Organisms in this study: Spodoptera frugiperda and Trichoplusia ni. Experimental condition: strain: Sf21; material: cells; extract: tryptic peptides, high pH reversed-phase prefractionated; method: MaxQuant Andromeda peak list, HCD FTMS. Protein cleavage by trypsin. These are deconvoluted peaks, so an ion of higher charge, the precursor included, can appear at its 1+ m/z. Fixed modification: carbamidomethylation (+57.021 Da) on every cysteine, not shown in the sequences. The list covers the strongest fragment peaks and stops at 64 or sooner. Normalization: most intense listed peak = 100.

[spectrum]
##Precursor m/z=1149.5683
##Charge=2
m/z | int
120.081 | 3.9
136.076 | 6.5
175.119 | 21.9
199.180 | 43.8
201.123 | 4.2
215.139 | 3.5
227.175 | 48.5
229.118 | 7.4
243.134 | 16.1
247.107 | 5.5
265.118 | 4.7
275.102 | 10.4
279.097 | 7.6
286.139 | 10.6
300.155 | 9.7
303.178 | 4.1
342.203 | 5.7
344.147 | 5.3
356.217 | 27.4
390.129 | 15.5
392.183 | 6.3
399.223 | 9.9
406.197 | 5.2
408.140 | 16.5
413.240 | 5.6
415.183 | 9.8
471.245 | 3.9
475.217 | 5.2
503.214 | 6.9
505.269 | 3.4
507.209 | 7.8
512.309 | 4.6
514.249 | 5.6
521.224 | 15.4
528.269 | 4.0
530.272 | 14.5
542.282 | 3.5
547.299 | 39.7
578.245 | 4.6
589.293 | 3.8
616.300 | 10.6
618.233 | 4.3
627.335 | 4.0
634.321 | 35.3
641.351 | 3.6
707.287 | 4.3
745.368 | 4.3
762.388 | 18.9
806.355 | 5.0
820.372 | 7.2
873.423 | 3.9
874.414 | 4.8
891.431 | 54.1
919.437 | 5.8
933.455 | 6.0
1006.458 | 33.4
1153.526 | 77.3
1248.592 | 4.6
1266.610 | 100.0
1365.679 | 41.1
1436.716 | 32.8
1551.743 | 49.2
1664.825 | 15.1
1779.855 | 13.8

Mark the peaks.
- 175.12: y1
- 303.18: y2
- 547.30: y4
- 762.39: y6
- 891.43: y7
- 1006.46: y8
- 1153.53: y9
- 1266.61: y10
- 1365.68: y11
- 1436.72: y12
- 1551.74: y13
- 1779.86: y15
- 227.18: b2
- 356.22: b3
- 933.46: b8
- 530.27: y4-NH3
- 745.37: y6-NH3
- 873.42: y7-H2O
- 1248.59: y10-H2O
- 616.30: b5-H2O
- 199.18: a2
- 201.12: int(DI-CO)
- 215.14: int(LE-CO)
- 229.12: int(DI)
- 243.13: int(LE)
- 279.10: int(YD)
- 286.14: int(DAV)
- 300.16: int(IDA)
- 344.15: int(DID)
- 390.13: int(EYD-H2O)
- 392.18: int(YDI)
- 399.22: int(IDAV)
- 406.20: int(LEY)
- 408.14: int(EYD)
- 415.18: int(DIDA)
- 507.21: int(YDID)
- 521.22: int(LEYD)
- 120.08: imm. F
- 136.08: imm. Y

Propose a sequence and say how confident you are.
LLEYDIDAVIFDEQSPFQR
ID confidence: confident, 99%

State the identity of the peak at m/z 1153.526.
The signal at m/z 1153.526 is annotated y9: the last 9 residues (FDEQSPFQR), charge 1+.

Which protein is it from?
Spermine synthase isoform X1 (LOC118281842, A0A9R0ETE9, Spodoptera frugiperda), residues 135 to 153.

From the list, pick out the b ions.
b2, b3 and b8.